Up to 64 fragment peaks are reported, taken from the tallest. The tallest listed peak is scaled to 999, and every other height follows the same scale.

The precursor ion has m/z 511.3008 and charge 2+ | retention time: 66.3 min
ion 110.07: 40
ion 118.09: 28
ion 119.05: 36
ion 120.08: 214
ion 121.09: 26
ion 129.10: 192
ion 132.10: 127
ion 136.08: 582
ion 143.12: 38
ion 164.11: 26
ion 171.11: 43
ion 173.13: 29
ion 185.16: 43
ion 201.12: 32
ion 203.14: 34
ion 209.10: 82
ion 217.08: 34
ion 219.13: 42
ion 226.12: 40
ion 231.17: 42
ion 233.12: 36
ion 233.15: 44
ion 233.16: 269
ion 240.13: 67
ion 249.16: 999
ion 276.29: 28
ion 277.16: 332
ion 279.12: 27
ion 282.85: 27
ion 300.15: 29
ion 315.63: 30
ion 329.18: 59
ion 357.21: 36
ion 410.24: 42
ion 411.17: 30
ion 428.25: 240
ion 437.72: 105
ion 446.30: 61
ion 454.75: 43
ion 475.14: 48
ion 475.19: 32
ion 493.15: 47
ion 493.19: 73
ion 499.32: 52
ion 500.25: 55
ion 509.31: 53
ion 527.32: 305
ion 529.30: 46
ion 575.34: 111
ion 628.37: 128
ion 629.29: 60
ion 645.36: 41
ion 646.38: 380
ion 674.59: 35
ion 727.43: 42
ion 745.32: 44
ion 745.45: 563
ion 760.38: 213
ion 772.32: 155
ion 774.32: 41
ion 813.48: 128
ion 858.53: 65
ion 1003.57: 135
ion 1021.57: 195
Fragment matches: 118.09 y1, 219.13 y2, 446.30 y4, 575.34 y5, 646.38 y6, 745.45 y7, 858.53 y8, 277.16 b2, 201.12 y2-H2O, 628.37 y6-H2O, 249.16 a2, 143.12 int. VA-CO, 171.11 int. VA, 300.15 int. VAE, 329.18 int. AEK, 357.21 int. EKV, 428.25 int. VAEK, 136.08 immonium Y
Top candidate: YLVAEKVTV
Confidence in the match: 99%
Molecular formula: C48H80N10O14
Theoretical neutral mass: 1020.5855 Da
Mass error: +1.5 ppm
Intensity explained: 52%
Bond coverage: 7 of 8
Observed mass: 1020.587 Da
Order taken from the database: K6-V7

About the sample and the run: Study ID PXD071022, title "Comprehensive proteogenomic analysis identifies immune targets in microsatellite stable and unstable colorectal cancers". This sample is of Homo sapiens origin. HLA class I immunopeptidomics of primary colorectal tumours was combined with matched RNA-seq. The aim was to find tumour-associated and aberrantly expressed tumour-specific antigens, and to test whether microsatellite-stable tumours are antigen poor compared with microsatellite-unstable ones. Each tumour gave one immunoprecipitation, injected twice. There was no protease digestion in this experiment. Acquired on Orbitrap Ascend.